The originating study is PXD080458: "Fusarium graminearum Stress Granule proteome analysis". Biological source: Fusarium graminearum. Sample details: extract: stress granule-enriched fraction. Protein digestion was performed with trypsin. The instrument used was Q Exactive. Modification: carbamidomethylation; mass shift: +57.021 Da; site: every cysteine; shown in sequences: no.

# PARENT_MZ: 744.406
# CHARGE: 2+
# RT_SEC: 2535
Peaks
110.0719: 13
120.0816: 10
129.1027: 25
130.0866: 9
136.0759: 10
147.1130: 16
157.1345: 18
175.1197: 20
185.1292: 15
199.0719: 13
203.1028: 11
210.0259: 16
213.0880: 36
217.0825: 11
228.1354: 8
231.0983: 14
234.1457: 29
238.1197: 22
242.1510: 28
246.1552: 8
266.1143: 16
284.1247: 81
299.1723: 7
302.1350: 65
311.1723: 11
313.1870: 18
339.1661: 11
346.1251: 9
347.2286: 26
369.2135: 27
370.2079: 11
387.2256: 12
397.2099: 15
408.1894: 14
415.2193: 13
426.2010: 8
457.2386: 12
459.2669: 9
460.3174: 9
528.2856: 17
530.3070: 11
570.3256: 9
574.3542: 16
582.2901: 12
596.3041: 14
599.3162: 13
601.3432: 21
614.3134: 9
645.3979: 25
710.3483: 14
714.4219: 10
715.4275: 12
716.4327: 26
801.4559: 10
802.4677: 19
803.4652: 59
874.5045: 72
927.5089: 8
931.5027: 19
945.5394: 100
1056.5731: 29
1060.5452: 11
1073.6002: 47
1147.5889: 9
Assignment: ETALQAASAANIISK
Match confidence: 99%
Chemical formula: C63H110N18O23; Backbone bonds with an ion: 13 of 14; Organism: Gibberella zeae; Neutral mass: 1486.797 Da; Residues the ladder does not order: E1-T2
Peak assignments: y1-H2O (129.1027), y1-NH3 (130.0866), y1 (147.1130), internal AL-CO (157.1345), internal AL (185.1292), a2 (203.1028), b2-H2O (213.0880), internal NI (228.1354), b2 (231.0983), y2 (234.1457), internal LQ (242.1510), b3-H2O (284.1247), internal ANI (299.1723), b3 (302.1350), internal ALQ (313.1870), y3 (347.2286), internal AANI (370.2079), a4 (387.2256), b4-H2O (397.2099), b4 (415.2193), y4 (460.3174), y5 (574.3542), b6-H2O (596.3041), b6 (614.3134), y6 (645.3979), y7 (716.4327), y8 (803.4652), y9 (874.5045), y10 (945.5394), y11-NH3 (1056.5731), y11 (1073.6002)